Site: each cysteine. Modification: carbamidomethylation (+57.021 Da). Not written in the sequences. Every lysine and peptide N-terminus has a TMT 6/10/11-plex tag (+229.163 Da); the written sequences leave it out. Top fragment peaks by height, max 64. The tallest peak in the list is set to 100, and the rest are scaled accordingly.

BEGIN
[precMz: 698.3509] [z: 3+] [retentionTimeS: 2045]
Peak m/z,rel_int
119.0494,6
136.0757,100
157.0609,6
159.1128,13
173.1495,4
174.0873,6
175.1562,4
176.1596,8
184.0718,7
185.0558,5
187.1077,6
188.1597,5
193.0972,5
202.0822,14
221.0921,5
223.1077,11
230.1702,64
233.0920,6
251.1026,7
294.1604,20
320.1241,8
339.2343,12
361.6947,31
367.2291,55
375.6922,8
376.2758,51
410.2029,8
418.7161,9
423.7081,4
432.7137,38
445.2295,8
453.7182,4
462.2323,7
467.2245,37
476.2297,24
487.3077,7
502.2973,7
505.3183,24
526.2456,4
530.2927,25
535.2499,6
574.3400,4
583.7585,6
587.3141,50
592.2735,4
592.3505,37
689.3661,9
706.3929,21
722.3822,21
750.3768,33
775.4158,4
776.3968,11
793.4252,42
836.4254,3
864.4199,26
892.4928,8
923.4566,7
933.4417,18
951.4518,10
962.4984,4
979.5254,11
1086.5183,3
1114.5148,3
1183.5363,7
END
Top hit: HYGYNSYSVSNSEK (confident)
Modifications: only the fixed ones; Molecular formula: C87[13C]8H139N21[15N]2O30; Calculated monoisotopic mass: 2092.0267 Da; Matched intensity: 88%; Backbone bonds with an ion: 13 of 13; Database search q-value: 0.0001; Species: Homo sapiens; Stretches of unproven order: none
Ion assignments:
| m/z | ion |
|---|---|
| 376.2758 | y1 |
| 505.3183 | y2 |
| 592.3505 | y3 |
| 706.3929 | y4 |
| 793.4252 | y5 |
| 892.4928 | y6 |
| 979.5254 | y7 |
| 367.2291 | b1 |
| 530.2927 | b2 |
| 587.3141 | b3 |
| 294.1604 | b3^2 |
| 750.3768 | b4 |
| 375.6922 | b4^2 |
| 864.4199 | b5 |
| 432.7137 | b5^2 |
| 951.4518 | b6 |
| 476.2297 | b6^2 |
| 1114.5148 | b7 |
| 487.3077 | y2-H2O |
| 574.3400 | y3-H2O |
| 689.3661 | y4-NH3 |
| 775.4158 | y5-H2O |
| 776.3968 | y5-NH3 |
| 962.4984 | y7-NH3 |
| 423.7081 | b5-H2O^2 |
| 933.4417 | b6-H2O |
| 467.2245 | b6-H2O^2 |
| 1183.5363 | b8-H2O |
| 592.2735 | b8-H2O^2 |
| 339.2343 | a1 |
| 502.2973 | a2 |
| 722.3822 | a4 |
| 836.4254 | a5 |
| 923.4566 | a6 |
| 1086.5183 | a7 |
| 159.1128 | int SV-CO |
| 174.0873 | int NS-CO |
| 184.0718 | int NS-H2O |
| 187.1077 | int SV |
| 193.0972 | int YG-CO |
| 202.0822 | int NS |
| 221.0921 | int YG |
| 223.1077 | int SY-CO |
| 233.0920 | int SY-H2O |
| 251.1026 | int SY |
| 136.0757 | imm. Y |
| 230.1702 | cleaved tag |

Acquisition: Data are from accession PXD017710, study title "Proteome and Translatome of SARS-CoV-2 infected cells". Organism: Homo sapiens. Recorded for this sample: run type: fraction series; material: cells; fraction: 8. Cleavage enzyme: trypsin. Precursors were fragmented using HCD; instrument: Q Exactive HF.